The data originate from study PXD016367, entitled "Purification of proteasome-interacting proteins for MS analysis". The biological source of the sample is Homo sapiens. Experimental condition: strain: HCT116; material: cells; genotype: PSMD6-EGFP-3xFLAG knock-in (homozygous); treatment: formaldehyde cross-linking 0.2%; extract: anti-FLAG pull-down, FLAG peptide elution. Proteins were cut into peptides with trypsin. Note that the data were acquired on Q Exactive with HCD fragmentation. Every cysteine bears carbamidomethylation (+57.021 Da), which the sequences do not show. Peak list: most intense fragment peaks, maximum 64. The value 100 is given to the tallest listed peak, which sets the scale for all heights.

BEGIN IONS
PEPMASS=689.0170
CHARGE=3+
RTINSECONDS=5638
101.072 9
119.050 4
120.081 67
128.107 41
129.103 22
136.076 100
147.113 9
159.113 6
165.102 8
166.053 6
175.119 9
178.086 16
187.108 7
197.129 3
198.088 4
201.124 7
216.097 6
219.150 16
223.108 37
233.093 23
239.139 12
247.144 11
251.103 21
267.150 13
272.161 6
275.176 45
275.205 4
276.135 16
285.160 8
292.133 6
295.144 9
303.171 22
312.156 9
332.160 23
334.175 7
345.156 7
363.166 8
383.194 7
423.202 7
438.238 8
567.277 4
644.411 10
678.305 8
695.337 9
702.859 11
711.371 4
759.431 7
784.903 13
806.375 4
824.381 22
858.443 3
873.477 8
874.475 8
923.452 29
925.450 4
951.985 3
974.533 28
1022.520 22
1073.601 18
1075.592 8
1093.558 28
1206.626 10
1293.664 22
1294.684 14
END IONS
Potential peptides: {"YSVFFQSLAVVEQEM[Dioxidation]KK": "fairly confident"}
Modified residues: dioxidation on M15
Chemical formula: C94H145N21O29S
Error: +2.6 ppm
Share of listed intensity explained: 68%
Backbone bonds with an ion: 15 of 16
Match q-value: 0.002
Protein match: 26S proteasome non-ATPase regulatory subunit 6 (PSMD6, Q15008)
Taxon: Homo sapiens
Observed mass: 2064.029 Da
Order not shown by the fragments: Y1-S2
Explained peaks:
m/z 101.072: imm(Q)
m/z 120.081: imm(F)
m/z 129.103: y1-H2O
m/z 136.076: imm(Y)
m/z 147.113: y1
m/z 159.113: int SV-CO
m/z 187.108: int SV
m/z 198.088: int QS-H2O
m/z 201.124: int SL
m/z 216.097: int QS
m/z 219.150: int VF-CO
m/z 223.108: a2
m/z 233.093: b2-H2O
m/z 247.144: int VF
m/z 251.103: b2
m/z 267.150: int FF-CO
m/z 272.161: int SLA
m/z 275.205: y2
m/z 276.135: int FQ
m/z 292.133: int M[Dioxidation]K
m/z 295.144: int FF
m/z 332.160: b3-H2O
m/z 334.175: int SVF
m/z 345.156: int FQS-H2O
m/z 363.166: int FQS
m/z 423.202: int FFQ
m/z 438.238: y3
m/z 567.277: y4
m/z 678.305: y5-NH3
m/z 695.337: y5
m/z 702.859: y12-NH3^2+
m/z 711.371: y12^2+
m/z 784.903: y13^2+
m/z 806.375: y6-H2O
m/z 824.381: y6
m/z 858.443: y14^2+
m/z 923.452: y7
m/z 1022.520: y8
m/z 1093.558: y9
m/z 1206.626: y10
m/z 1293.664: y11